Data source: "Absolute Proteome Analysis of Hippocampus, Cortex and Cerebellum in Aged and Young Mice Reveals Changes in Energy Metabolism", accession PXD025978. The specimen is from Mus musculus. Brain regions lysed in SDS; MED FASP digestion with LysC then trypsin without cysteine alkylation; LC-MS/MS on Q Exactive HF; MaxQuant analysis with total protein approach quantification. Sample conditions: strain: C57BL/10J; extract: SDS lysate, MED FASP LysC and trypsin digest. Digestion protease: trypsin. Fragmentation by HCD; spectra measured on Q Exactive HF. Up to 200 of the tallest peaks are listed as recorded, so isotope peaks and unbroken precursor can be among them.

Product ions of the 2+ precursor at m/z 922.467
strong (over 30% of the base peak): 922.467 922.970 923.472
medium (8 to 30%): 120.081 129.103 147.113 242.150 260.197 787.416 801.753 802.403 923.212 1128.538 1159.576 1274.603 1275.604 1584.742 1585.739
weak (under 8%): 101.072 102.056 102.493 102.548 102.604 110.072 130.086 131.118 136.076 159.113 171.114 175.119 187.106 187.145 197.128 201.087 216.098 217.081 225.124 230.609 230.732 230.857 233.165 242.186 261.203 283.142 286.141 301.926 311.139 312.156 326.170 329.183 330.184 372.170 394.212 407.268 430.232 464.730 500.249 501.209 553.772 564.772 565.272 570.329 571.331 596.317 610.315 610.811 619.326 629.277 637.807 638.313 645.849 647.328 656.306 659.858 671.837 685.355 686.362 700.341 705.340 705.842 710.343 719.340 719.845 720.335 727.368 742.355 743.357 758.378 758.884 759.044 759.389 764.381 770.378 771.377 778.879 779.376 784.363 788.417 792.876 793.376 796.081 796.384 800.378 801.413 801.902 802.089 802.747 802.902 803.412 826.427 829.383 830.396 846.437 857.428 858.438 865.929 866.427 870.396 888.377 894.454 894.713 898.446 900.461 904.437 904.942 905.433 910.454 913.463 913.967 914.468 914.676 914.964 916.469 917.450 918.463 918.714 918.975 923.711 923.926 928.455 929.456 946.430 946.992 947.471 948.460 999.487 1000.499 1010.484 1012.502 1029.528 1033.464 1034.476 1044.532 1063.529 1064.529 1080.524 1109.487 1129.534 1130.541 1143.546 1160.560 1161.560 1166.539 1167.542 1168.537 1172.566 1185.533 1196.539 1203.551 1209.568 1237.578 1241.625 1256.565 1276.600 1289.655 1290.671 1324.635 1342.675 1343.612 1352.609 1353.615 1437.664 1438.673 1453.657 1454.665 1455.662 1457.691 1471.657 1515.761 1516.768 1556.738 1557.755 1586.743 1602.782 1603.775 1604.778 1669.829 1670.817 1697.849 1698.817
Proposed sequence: LQSPEVRSFDDYFLK
ID confidence: firm
Also possible: nothing close
Explained intensity: 65% | Cleavages seen: 11 of 14 | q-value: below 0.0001 | Precursor neutral mass: 1842.919 Da | Residues the ladder does not order: P4-E5, V6-R7, S8-F9
Labelled peaks: 101.072 Imm-Q, 102.056 Imm-E, 120.081 Imm-F, 129.103 y1-H2O, 130.086 y1-NH3, 136.076 Imm-Y, 147.113 y1, 216.098 int. QS, 225.124 b2-NH3, 242.150 b2, 242.186 y2-H2O, 260.197 y2, 261.203 y2 iso1, 283.142 int. YF-CO, 311.139 int. YF, 312.156 b3-NH3, 326.170 int. PEV, 329.183 b3, 330.184 b3 iso1, 407.268 y3, 570.329 y4, 571.331 y4 iso1, 637.807 b11^2, 638.313 b11^2 iso1, 685.355 y5, 686.362 y5 iso1, 710.343 b12-H2O^2, 719.340 b12^2, 719.845 b12^2 iso1, 758.378 y12^2, 758.884 y12^2 iso1, 759.389 y12^2 iso2, 784.363 b13-NH3^2, 792.876 b13^2, 793.376 y13-NH3^2, 800.378 y6, 801.902 y13^2, 802.403 y13^2 iso1, 802.902 y13^2 iso2, 865.929 y14^2, 866.427 y14^2 iso1, 913.463 parent-H2O^2, 913.967 parent-H2O^2 iso1, 914.468 parent-H2O^2 iso2, 914.964 parent-H2O^2 iso3, 922.467 parent^2, 922.970 parent^2 iso1, 923.472 parent^2 iso2, 1034.476 y8, 1159.576 b10, 1172.566 y9-H2O, 1274.603 b11, 1275.604 b11 iso1, 1276.600 b11 iso2, 1289.655 y10, 1437.664 b12, 1438.673 b12 iso1, 1515.761 y12, 1516.768 y12 iso1, 1556.738 a13, 1584.742 b13, 1585.739 b13 iso1, 1586.743 b13 iso2, 1602.782 y13, 1603.775 y13 iso1, 1604.778 y13 iso2